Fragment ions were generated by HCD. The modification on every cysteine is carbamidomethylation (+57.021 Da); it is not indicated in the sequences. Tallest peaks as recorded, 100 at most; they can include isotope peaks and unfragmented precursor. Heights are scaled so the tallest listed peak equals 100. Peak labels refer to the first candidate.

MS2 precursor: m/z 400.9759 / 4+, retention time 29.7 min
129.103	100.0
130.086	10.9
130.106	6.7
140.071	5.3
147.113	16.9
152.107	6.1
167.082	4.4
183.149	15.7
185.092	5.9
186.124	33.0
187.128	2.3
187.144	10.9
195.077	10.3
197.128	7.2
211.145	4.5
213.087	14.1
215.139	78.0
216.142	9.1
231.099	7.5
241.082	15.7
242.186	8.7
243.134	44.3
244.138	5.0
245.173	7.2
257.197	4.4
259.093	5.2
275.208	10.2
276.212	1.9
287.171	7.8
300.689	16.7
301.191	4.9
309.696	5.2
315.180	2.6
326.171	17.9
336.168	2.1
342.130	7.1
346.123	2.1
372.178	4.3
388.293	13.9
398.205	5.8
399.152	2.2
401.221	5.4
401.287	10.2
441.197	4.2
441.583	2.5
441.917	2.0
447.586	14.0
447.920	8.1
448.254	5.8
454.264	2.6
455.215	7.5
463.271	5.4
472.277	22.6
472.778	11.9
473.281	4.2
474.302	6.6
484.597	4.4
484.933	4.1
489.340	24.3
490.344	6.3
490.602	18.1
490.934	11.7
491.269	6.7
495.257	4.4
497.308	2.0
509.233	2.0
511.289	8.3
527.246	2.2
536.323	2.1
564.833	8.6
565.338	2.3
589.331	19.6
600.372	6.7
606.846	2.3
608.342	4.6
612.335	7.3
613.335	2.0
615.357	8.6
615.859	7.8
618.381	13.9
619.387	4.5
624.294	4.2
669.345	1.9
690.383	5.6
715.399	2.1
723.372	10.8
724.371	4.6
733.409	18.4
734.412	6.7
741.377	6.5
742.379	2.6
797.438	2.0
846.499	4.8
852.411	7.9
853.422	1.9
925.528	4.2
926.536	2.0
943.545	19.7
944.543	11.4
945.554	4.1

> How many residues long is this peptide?
It has 14 residues.

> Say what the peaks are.
- y1-H2O, 129.103
- y1-NH3, 130.086
- y1-H2O isotope, 130.106
- y1, 147.113
- int(PL-CO), 183.149
- int(GK), 186.124
- int(GK) isotope, 187.128
- int(PL), 211.145
- int(ET-H2O), 213.087
- a2, 215.139
- a2 isotope, 216.142
- int(ET), 231.099
- int(Q(+0.98)E-H2O), 241.082
- int(LK), 242.186
- b2, 243.134
- b2 isotope, 244.138
- y4++, 245.173
- y2-H2O, 257.197
- int(Q(+0.98)E), 259.093
- y2, 275.208
- y2 isotope, 276.212
- int(TGK), 287.171
- y5-H2O++, 300.689
- y5-H2O++ isotope, 301.191
- y5++, 309.696
- int(PLD), 326.171
- int(DET), 346.123
- b3, 372.178
- y3, 388.293
- int(KPLD), 454.264
- b4-H2O, 455.215
- y8-H2O++, 463.271
- y8++, 472.277
- y8++ isotope, 472.778
- y8++ 2nd isotope, 473.281
- y4, 489.340
- y4 isotope, 490.344
- y9++, 536.323
- y10++, 564.833
- y10++ isotope, 565.338
- y5-H2O, 600.372
- y11-NH3++, 606.846
- y11++, 615.357
- y11++ isotope, 615.859
- y5, 618.381
- y5 isotope, 619.387
- int(PLDETL), 669.345
- y6-H2O, 715.399
- y6, 733.409
- y6 isotope, 734.412
- y7, 846.499
- y8-H2O, 925.528
- y8-H2O isotope, 926.536
- y8, 943.545
- y8 isotope, 944.543
- y8 2nd isotope, 945.554

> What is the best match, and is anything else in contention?
LQ(+0.98)ETGKPLDETLKK, confident

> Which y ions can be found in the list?
y1, y2, y3, y4, y5, y6, y7, y8, y9, y10 and y11.

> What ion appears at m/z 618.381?
You are looking at y5 at m/z 618.381, which corresponds to the last 5 residues (ETLKK), charge 1+.